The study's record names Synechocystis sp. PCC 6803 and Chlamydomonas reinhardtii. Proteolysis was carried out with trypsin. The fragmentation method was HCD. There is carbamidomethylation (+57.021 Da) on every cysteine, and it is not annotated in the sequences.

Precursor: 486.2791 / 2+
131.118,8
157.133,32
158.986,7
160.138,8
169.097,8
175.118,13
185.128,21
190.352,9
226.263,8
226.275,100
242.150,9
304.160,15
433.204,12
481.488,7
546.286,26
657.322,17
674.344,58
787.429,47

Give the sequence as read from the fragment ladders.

At charge 2+, a precursor m/z of 486.2791 gives a neutral mass of 970.544 Da.

y-ion ladder, read starting at the C-terminus, from H2O plus a proton (19.018):
y1 175.118: +156.100 = R
y2 304.160: +129.042 = E
y3 433.204: +129.044 = E
y4 546.286: +113.082 = L/I
y5 674.344: +128.058 = Q
y6 787.429: +113.085 = L/I
What is left from the last y ion to MH+: 184.12 = a gap that fits A + L/I (order open)

Putting the steps together: [184.12 Da]LQLEER. This is not a full sequence. Read L as L or I.

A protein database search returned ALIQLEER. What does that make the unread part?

Gap 184.12 -> AL (184.121)
Peptide mass: 970.545 Da (calculated).

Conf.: 98%
Peak annotations: 157.133 (a2) | 175.118 (y1) | 185.128 (b2) | 242.150 (IQ internal) | 304.160 (y2) | 433.204 (y3) | 546.286 (y4) | 657.322 (y5-NH3) | 674.344 (y5) | 787.429 (y6)